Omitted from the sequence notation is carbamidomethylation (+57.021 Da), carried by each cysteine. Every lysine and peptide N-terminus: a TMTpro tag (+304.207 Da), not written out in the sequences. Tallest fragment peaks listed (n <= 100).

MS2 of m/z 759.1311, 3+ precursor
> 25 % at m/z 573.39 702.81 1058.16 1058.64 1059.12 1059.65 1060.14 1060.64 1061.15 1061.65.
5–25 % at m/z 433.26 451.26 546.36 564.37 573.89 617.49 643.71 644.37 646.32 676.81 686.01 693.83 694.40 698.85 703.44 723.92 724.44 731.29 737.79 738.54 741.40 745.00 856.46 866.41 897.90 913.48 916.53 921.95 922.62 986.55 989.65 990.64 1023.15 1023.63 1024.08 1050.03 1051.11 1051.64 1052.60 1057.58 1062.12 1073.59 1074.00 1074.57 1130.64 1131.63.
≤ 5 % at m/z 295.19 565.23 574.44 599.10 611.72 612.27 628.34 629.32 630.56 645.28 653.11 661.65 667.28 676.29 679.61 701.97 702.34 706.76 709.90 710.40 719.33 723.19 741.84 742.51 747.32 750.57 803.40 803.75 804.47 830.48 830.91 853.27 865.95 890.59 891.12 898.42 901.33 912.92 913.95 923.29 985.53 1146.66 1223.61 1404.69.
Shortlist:
  QLAWLVDRPNTLIK: 90%
Formula: C93[13C]14H177N23[15N]4O26 | Precursor error: +0.2 ppm | Matched intensity: 11% | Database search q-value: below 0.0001 | Protein match: Transaldolase (tal, A0A291Q5R4) | Protein positions: 127-140 | Organism: Streptomyces formicae | Precursor neutral mass: 2274.371 Da | Residues the ladder does not order: Q1-A3, V6-D7, P9-L12
Peak labels:
y1: 451.26
y2: 564.37
y2 13C: 565.23
y7++: 573.39
b3: 617.49
b8++: 644.37
b4: 803.40
b5: 916.53
y6: 989.65
y6 13C: 990.64
b7: 1130.64

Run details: Sample source (organism): Streptomyces formicae. The sample: material: whole-cell biomass; medium: SFM agar; time: 5 days growth. Peptides were produced with trypsin as the protease. The spectra come from Orbitrap Eclipse, and fragmentation was by CID. The fragment scans are low resolution (about ±0.5 m/z).